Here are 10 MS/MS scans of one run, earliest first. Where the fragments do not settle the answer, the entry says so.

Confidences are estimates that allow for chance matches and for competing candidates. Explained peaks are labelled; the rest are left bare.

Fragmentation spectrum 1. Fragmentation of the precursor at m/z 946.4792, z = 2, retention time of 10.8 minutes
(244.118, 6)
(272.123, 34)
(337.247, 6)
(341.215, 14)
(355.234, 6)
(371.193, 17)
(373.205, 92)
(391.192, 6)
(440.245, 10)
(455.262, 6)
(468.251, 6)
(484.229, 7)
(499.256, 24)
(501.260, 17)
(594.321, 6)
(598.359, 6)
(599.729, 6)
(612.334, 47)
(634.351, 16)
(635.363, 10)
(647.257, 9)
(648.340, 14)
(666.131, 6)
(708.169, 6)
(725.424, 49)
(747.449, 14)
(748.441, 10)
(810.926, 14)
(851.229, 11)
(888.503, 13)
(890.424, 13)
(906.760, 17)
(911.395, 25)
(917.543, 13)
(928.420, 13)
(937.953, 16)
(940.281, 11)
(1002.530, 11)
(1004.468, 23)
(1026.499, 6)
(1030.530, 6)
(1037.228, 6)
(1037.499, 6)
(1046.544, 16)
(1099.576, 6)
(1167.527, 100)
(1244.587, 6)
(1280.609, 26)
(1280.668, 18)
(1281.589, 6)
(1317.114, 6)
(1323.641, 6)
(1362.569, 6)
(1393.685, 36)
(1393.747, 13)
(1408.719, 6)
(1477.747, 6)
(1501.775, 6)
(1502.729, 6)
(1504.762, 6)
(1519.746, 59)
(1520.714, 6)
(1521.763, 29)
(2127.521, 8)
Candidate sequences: not identified

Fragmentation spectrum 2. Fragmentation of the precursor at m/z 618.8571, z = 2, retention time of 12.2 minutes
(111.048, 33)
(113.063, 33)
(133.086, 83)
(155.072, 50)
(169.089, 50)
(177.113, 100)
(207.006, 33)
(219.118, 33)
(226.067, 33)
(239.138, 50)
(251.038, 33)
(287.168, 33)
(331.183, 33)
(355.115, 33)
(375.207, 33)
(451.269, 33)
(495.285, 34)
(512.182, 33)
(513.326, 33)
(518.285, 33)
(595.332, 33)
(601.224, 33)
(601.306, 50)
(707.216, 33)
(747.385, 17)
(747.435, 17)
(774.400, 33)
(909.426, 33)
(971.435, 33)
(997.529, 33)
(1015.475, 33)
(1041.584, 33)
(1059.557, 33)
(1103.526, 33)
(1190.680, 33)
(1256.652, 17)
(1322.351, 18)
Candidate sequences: unassigned

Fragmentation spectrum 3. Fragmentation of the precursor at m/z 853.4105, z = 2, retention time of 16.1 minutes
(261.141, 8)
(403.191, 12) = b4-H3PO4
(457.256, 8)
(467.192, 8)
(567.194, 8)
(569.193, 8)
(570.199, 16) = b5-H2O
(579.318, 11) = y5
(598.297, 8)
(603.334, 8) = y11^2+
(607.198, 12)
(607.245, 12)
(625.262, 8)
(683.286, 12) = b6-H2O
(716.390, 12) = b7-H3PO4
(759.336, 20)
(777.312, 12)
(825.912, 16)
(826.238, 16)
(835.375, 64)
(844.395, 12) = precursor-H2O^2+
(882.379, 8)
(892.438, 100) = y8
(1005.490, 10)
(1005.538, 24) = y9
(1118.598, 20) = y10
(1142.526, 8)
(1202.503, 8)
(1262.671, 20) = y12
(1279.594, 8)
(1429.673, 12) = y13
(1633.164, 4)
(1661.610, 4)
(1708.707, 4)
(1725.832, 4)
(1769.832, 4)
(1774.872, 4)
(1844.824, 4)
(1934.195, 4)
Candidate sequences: {"YLS(ph)GSIIPESTFSPK": "98%"}
Modifications: phosphorylation on S3; Theoretical neutral mass: 1704.8012 Da; Error: +3.1 ppm; Intensity explained: 48%; Order taken from the database: Y1-L2, P8-S10, T11-K15

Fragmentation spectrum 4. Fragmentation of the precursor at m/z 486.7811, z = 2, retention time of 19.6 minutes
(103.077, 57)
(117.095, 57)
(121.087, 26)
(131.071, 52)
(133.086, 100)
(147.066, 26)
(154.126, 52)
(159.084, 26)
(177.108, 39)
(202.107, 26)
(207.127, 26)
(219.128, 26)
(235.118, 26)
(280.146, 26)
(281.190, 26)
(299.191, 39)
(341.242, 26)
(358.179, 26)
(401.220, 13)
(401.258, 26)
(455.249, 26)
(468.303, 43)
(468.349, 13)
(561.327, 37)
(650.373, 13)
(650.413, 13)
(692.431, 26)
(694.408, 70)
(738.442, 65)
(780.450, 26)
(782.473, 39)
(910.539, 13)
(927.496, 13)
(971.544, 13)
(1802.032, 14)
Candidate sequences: none found

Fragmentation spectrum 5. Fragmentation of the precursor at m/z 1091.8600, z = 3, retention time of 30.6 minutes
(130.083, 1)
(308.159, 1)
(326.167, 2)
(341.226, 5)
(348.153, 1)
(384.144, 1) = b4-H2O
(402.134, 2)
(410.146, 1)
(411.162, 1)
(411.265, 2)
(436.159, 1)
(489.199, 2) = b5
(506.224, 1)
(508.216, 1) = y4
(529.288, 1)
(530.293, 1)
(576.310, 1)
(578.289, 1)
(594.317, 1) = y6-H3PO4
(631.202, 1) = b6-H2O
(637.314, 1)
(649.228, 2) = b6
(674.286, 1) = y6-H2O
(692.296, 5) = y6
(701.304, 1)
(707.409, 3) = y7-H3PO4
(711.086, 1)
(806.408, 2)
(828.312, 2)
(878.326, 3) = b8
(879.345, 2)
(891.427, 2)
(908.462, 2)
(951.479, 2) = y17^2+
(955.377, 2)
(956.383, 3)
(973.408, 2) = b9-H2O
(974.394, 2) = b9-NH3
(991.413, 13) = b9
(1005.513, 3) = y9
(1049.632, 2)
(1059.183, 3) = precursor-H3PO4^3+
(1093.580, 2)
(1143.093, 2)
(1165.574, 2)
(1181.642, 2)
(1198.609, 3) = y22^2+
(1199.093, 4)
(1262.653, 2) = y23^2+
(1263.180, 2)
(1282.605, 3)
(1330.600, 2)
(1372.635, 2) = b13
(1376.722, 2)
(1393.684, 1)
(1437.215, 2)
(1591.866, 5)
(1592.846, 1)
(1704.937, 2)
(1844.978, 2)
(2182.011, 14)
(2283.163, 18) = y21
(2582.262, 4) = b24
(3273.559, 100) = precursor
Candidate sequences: {"GTDQSC(cam)TQLPGQVFNQHSAVISLLPSS(ph)PPK": "90%"}
Modifications: carbamidomethylation on C6 and phosphorylation on S27; Theoretical neutral mass: 3272.5537 Da; Error: +1.4 ppm; Intensity explained: 66%; Order taken from the database: G1-S5, P10-V13, F14-I21, S22-L24, P25-S26, S27-K30

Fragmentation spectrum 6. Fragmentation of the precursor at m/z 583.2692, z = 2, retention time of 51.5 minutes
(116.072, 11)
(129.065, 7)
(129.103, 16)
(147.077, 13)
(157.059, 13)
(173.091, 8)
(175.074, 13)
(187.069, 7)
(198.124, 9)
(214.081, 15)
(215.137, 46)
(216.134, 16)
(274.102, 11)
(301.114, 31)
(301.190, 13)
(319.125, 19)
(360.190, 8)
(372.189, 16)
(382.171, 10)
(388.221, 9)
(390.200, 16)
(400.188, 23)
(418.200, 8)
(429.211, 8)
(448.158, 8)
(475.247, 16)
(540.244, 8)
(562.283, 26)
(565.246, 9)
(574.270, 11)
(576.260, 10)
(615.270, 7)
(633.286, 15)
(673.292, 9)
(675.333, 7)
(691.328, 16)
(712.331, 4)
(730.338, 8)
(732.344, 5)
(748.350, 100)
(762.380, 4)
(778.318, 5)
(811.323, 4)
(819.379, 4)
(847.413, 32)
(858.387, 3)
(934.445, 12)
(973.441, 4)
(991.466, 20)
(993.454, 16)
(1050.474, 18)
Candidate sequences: no confident match

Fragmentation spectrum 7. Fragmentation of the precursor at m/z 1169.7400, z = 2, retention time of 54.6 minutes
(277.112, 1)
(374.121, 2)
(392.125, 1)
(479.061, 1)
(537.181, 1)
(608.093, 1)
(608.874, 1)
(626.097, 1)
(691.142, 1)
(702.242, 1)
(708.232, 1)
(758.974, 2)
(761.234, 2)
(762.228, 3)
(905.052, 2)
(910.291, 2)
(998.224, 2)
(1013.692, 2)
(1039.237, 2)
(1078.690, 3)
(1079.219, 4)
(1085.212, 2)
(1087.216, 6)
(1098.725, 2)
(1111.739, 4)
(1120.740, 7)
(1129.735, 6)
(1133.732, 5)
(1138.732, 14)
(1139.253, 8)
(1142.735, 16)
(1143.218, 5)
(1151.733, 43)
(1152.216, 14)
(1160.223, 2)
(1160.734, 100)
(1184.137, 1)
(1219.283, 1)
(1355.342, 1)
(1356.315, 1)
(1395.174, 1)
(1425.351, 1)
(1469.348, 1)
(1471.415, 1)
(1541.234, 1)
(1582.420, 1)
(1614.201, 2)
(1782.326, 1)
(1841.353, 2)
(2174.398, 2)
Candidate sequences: unknown

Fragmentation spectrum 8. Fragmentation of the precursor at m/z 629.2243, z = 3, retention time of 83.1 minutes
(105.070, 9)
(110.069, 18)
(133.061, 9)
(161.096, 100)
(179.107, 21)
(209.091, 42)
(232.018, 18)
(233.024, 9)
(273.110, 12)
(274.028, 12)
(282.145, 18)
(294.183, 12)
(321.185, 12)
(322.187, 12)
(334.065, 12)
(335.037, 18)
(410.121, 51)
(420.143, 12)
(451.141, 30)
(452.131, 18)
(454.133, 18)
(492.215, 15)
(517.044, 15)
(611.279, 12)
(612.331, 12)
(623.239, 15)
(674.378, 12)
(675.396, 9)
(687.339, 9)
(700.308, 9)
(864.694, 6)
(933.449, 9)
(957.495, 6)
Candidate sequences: unidentified

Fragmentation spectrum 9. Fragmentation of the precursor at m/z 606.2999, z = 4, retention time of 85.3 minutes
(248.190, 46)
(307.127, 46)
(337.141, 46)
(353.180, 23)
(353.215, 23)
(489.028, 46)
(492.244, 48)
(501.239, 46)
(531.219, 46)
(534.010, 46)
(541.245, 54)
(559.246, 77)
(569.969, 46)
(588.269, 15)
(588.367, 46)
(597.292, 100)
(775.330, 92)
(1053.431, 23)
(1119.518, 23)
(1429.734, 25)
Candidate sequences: unidentified

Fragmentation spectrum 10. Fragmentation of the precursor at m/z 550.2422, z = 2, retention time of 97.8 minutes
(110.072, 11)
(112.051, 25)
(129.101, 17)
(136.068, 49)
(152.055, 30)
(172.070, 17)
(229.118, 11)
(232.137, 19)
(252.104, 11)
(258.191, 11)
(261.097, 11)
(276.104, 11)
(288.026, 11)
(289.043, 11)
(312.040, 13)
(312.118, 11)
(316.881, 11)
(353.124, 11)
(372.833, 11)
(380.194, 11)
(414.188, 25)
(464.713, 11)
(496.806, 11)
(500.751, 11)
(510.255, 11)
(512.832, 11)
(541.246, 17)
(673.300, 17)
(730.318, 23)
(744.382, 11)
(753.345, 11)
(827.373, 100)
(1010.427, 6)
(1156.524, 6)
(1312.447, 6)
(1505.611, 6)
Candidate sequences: no confident match

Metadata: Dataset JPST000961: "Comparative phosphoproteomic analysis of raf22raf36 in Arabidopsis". Sample origin: Arabidopsis thaliana. For digestion, trypsin was used. The instrument was TripleTOF 5600.